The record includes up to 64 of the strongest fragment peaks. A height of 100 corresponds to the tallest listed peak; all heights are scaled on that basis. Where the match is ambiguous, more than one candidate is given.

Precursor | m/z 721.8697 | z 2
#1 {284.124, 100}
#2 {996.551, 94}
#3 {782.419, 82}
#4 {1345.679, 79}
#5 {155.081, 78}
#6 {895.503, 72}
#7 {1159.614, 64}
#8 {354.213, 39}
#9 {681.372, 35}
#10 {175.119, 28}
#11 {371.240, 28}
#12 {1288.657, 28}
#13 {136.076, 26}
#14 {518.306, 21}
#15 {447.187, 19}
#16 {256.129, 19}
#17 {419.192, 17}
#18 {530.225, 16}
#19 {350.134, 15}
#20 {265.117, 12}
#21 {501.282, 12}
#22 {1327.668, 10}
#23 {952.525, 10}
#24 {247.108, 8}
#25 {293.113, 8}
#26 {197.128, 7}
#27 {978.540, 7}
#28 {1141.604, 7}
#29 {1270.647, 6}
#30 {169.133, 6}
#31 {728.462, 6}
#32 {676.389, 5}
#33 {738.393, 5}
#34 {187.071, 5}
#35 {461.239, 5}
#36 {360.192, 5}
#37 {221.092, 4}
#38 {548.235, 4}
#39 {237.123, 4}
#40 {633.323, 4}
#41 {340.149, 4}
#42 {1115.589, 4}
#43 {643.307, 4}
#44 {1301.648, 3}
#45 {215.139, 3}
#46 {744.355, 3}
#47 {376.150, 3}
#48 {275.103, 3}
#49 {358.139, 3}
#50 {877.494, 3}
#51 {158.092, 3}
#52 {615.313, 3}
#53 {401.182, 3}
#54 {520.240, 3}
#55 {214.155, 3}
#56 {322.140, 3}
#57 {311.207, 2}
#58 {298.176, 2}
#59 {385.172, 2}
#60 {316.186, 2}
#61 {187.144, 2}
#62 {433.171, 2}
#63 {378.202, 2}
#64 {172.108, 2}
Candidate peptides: {"PGEYTLTYFPVR": "secure"}
Elemental formula: C69H99N15O19
Calculated mass: 1441.7242 Da
Precursor error: +0.5 ppm
Backbone bonds with an ion: 10 of 11
Protein's organism: Python bivittatus
Observed mass: 1441.725 Da
Order not shown by the fragments: P10-V11
Peaks accounted for:
mz,ion
175.119,y1
371.240,y3
518.306,y4
681.372,y5
782.419,y6
895.503,y7
996.551,y8
1159.614,y9
1288.657,y10
1345.679,y11
155.081,b2
284.124,b3
447.187,b4
548.235,b5
158.092,y1-NH3
354.213,y3-NH3
501.282,y4-NH3
877.494,y7-H2O
978.540,y8-H2O
1141.604,y9-H2O
1270.647,y10-H2O
1327.668,y11-H2O
530.225,b5-H2O
643.307,b6-H2O
744.355,b7-H2O
256.129,a3
419.192,a4
520.240,a5
169.133,internal-PV-CO
187.071,internal-GE
187.144,internal-TL-CO
197.128,internal-PV
215.139,internal-TL
237.123,internal-YT-CO
247.108,internal-YT-H2O
265.117,internal-YT
275.103,internal-EY-H2O
293.113,internal-EY
298.176,internal-TLT-H2O
316.186,internal-TLT
350.134,internal-GEY
360.192,internal-YTL-H2O
378.202,internal-YTL
136.076,immonium Y

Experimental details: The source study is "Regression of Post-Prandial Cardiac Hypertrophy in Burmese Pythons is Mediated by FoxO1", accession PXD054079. The analysed material came from Python bivittatus. Sample conditions: material: heart ventricle tissue; mixed: pooled feeding timepoints (TMT multiplex). The enzyme used for digestion was trypsin. Measured on Q Exactive HF-X. The peak lists were processed by MaxQuant, which moves fragments of known charge to their 1+ m/z.